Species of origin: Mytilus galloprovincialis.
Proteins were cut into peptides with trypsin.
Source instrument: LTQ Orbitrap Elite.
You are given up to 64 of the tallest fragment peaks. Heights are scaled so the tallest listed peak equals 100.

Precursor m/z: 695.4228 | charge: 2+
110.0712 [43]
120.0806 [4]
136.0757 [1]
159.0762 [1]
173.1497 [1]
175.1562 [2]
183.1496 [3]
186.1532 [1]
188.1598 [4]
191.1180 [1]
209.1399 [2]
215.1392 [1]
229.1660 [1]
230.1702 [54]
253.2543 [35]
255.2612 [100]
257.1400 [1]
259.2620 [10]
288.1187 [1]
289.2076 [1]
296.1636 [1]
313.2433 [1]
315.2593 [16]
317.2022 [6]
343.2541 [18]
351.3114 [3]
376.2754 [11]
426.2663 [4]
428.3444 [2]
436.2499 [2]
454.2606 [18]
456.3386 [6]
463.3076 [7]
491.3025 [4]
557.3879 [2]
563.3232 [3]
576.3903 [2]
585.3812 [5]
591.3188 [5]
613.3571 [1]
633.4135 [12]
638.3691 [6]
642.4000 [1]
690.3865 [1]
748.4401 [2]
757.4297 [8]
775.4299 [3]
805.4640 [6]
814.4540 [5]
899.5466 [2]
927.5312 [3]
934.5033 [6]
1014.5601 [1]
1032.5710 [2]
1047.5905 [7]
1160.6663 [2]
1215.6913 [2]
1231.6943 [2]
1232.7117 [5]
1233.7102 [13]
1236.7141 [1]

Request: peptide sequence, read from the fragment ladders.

Neutral mass 1388.831 Da (precursor m/z 695.4228, 2+).

For the y series, read from the C-terminus and start from water plus a proton (19.018):
y1 376.2754: +357.2576 = K(+229.16)
y2 463.3076: +87.0322 = S
y3 576.3903: +113.0827 = L/I
y4 633.4135: +57.0232 = G
y5 748.4401: +115.0266 = D
y6 805.4640: +57.0239 = G
y7 934.5033: +129.0393 = E
y8 1047.5905: +113.0872 = L/I
Remaining mass between the last y ion and MH+: 342.25 = L/I with the terminal +229.16

b series, read from the N-terminus, beginning at a proton (1.007):
b1 343.2541: +342.2468 = L/I with the terminal +229.16
b2 456.3386: +113.0845 = L/I
b3 585.3812: +129.0426 = E
b4 642.4000: +57.0188 = G
b5 757.4297: +115.0297 = D
b6 814.4540: +57.0243 = G
b7 927.5312: +113.0772 = L/I
b8 1014.5601: +87.0289 = S
Between the last b ion and the whole peptide (MH+ - H2O): 357.27 = K(+229.16)

The matching sequence is (tmt)-IIEGDGLSK(tmt), which has a calculated mass of 1388.828 Da. Telling L from I takes more than these masses.

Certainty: high
Explained peaks:
y1	376.2754
y2	463.3076
y3	576.3903
y4	633.4135
y5	748.4401
y6	805.4640
y7	934.5033
y8	1047.5905
b1	343.2541
b2	456.3386
b3	585.3812
b4	642.4000
b5	757.4297
b6	814.4540
b7	927.5312
b8	1014.5601
a1	315.2593
a2	428.3444
a3	557.3879
intact tag	230.1702